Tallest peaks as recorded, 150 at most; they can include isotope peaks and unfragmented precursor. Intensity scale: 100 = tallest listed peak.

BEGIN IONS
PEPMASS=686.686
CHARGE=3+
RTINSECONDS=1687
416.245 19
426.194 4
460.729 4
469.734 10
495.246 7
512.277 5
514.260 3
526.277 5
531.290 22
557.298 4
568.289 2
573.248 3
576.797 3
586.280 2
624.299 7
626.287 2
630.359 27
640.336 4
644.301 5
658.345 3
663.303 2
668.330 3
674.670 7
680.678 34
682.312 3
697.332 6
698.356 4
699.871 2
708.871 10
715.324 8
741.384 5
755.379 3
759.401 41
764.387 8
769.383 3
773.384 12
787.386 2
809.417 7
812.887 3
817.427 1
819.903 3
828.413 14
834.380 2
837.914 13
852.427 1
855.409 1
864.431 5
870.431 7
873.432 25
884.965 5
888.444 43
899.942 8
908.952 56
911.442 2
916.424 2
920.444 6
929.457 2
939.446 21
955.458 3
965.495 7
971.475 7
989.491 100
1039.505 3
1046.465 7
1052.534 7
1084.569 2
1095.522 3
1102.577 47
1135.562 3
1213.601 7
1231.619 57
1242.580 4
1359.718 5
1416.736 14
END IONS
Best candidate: QLAAEEGKEITEEVDIQR
Confidence: 99%
Formula: C86H144N24O34 | Share of listed intensity explained: 79% | Backbone bonds with an ion: 13 of 17 | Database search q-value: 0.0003 | Neutral mass: 2057.036 Da | Residues whose order the peaks leave open: D15-R18
Assignments:
- 469.734: b9-H2O++
- 495.246: y8++
- 514.260: y4-NH3
- 526.277: b10-H2O++
- 531.290: y4
- 576.797: b11-H2O++
- 624.299: b6-H2O
- 630.359: y5
- 680.678: parent-H2O+++
- 682.312: b7-NH3
- 699.871: y12-H2O++
- 708.871: y12++
- 741.384: y6-H2O
- 755.379: b14-H2O++
- 759.401: y6
- 764.387: b14++
- 809.417: b8-H2O
- 812.887: b15-H2O++
- 837.914: y14++
- 864.431: y15-H2O++
- 870.431: y7-H2O
- 873.432: y15++
- 888.444: y7
- 899.942: y16-H2O++
- 908.952: y16++
- 939.446: b9-NH3
- 965.495: y17++
- 971.475: y8-H2O
- 989.491: y8
- 1052.534: b10-NH3
- 1084.569: y9-H2O
- 1102.577: y9
- 1213.601: y10-H2O
- 1231.619: y10
- 1359.718: y11
- 1416.736: y12

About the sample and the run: The sample was sourced from Arabidopsis thaliana. Sample details: material: rosette leaf, StrepTactin affinity eluate. The enzyme used for digestion was trypsin. Analysis was carried out on Q Exactive.